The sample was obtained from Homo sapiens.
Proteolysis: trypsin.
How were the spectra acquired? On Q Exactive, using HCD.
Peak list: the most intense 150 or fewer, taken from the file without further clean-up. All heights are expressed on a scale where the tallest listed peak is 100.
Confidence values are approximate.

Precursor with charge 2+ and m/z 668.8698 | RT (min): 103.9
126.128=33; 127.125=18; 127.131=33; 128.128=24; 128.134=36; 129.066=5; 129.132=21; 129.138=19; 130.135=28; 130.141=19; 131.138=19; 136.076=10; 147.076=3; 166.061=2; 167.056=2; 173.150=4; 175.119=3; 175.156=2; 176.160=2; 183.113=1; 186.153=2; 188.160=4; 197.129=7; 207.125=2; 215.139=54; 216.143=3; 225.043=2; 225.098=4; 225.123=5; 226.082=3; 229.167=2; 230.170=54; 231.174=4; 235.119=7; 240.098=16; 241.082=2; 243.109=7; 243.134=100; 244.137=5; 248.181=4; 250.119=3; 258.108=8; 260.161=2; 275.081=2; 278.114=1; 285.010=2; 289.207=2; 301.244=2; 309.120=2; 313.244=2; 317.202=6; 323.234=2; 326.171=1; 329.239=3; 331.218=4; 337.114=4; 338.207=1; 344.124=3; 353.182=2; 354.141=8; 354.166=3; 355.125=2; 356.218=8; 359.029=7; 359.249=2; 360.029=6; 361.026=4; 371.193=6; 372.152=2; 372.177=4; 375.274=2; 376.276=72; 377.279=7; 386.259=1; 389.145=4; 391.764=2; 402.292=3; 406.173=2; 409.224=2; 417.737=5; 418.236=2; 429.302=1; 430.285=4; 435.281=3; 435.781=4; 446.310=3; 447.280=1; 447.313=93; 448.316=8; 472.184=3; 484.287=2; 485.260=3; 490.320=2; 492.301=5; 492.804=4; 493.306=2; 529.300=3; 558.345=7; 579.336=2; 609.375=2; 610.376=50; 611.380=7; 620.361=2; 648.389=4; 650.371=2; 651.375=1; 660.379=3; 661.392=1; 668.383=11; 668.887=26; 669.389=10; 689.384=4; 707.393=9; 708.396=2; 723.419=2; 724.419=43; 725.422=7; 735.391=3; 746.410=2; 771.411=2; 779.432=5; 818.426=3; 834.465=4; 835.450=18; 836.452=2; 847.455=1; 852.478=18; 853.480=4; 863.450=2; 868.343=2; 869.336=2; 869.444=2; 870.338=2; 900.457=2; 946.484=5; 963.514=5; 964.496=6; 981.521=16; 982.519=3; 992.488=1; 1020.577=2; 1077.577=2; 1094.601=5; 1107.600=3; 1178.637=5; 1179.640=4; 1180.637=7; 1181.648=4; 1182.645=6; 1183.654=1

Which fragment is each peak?
376.276	y1
447.313	y2
610.376	y3
724.419	y4
852.478	y5
981.521	y6
1094.601	y7
243.134	b2
356.218	b3
485.260	b4
359.249	y1-NH3
429.302	y2-H2O
430.285	y2-NH3
707.393	y4-NH3
835.450	y5-NH3
963.514	y6-H2O
964.496	y6-NH3
1077.577	y7-NH3
225.123	b2-H2O
338.207	b3-H2O
215.139	a2
240.098	internal EQ-H2O
243.109	internal QN
250.119	internal NY-CO
258.108	internal EQ
278.114	internal NY
353.182	internal IEQ-H2O
354.141	internal EQN-H2O
354.166	internal EIE-H2O
371.193	internal IEQ
372.152	internal EQN
372.177	internal EIE
406.173	internal QNY
136.076	Imm-Y
230.170	tag ion
126.128	reporter
127.125	reporter
127.131	reporter
128.128	reporter
128.134	reporter
129.132	reporter
129.138	reporter
130.135	reporter
130.141	reporter
131.138	reporter
216.143	a2 M+1
231.174	tag ion M+1
244.137	b2 M+1
377.279	y1 M+1
448.316	y2 M+1
611.380	y3 M+1
708.396	y4-NH3 M+1
725.422	y4 M+1
836.452	y5-NH3 M+1
853.480	y5 M+1
982.519	y6 M+1

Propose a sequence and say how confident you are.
{"IEIEQNYAK[TMT6plex]": "99%"}

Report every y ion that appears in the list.
y1, y2, y3, y4, y5, y6 and y7.